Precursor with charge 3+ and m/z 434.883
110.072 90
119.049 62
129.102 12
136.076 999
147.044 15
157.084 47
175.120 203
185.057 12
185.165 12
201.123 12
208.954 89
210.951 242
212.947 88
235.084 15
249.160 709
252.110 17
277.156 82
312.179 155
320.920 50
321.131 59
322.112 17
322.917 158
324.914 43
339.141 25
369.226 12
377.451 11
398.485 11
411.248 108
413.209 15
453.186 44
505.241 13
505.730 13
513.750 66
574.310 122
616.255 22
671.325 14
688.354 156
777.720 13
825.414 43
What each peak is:
175.12 y1
312.18 y2
411.25 y3
574.31 y4
688.35 y5
825.41 y6
413.21 y6 2+
513.75 y8 2+
277.16 b2
671.33 y5-NH3
249.16 a2
201.12 LS internal
252.11 NH internal
321.13 SNH-H2O internal
339.14 SNH internal
453.19 SNHN internal
110.07 imm. H
136.08 imm. Y
Top candidate: YLSNHNYVHR
Certainty: 99%
Modified residues: none
Chemical formula: C58H83N19O16
Backbone bonds with an ion: 7 of 9
Protein's organism: Homo sapiens
Observed mass: 1301.627 Da
Residues whose order the peaks leave open: Y1-L2, S3-N4

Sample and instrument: Source organism: Homo sapiens. Which fragmentation method? HCD.